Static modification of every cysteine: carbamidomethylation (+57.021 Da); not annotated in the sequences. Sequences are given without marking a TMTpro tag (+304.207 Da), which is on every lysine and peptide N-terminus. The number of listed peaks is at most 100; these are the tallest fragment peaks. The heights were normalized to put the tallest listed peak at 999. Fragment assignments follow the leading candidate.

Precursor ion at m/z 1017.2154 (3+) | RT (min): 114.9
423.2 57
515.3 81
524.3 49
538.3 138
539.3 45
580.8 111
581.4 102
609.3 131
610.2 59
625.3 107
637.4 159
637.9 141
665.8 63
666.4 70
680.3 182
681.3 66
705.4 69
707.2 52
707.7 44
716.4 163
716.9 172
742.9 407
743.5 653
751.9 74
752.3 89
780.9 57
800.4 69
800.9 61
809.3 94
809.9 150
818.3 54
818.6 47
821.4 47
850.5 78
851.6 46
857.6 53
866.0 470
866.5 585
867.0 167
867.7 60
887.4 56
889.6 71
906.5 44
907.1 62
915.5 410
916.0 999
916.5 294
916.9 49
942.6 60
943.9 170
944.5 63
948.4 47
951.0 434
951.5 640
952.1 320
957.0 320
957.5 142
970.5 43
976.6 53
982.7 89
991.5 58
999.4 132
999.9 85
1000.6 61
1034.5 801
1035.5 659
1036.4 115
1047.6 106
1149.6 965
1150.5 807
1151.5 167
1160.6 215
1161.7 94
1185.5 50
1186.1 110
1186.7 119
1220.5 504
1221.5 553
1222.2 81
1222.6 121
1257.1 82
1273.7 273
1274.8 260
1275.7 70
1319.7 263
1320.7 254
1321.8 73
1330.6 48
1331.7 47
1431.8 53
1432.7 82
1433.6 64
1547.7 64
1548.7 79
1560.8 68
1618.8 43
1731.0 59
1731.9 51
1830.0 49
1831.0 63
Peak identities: y3 +FTR at 423.2, y4 +D at 538.3, y5 +A at 609.3, y6 +A at 680.3, y8 +GL at 850.5, y10 +PS at 1034.5, y11 +D at 1149.6, y12 +A at 1220.5, y13 +V at 1319.7, y14 +I at 1432.7, y14++ at 716.9, y15 +D at 1547.7, y16 +A at 1618.8, y16++ at 809.9, b4 at 705.4, b5 +I at 818.3, b6 +A at 889.6, b7 +S at 976.6, b8 +A at 1047.6, b9 +L at 1160.6, b9++ at 580.8, b10 +L at 1273.7, b10++ at 637.4, b12 +GT at 1431.8, b14++ +AD at 809.3, b15 +I at 1731.0, b15++ at 866.0, b16 +V at 1830.0, b16++ at 916.0, b17++ +A at 951.5, b22++ at 1186.1, b23++ +A at 1221.5, b24++ +A at 1257.1, b2-H2O at 515.3, b16-H2O++ at 906.5, y4 M+1 at 539.3, y5 M+1 at 610.2, y6 M+1 at 681.3, y8 M+1 at 851.6, y10 M+1 at 1035.5, y11 M+1 at 1150.5, b9 M+1 at 1161.7, b10 M+1 at 1274.8, y13 M+1 at 1320.7, y14 M+1 at 1433.6, b15 M+1 at 1731.9, b16 M+1 at 1831.0
Best hit: EVTAIASALLGTADIVADPSGLAADFTR - 99%
PTMs: only the fixed ones
Molecular formula: C128[13C]7H222N32[15N]2O45
Monoisotopic mass: 3048.6304 Da
From protein: VWFA domain-containing protein (KY5_2810, A0A291Q8F1)
Taxon: Streptomyces formicae
Order not shown by the fragments: E1-A4, G11-T12, P19-S20, G21-L22, F26-R28

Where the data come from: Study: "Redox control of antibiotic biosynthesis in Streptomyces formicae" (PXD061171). The origin of the sample is Streptomyces formicae. Sample conditions: material: whole-cell biomass; medium: SFM agar; time: 5 days growth. Digestion: trypsin. How were the spectra acquired? On Orbitrap Eclipse, using CID. Fragment tolerance: 0.5 m/z.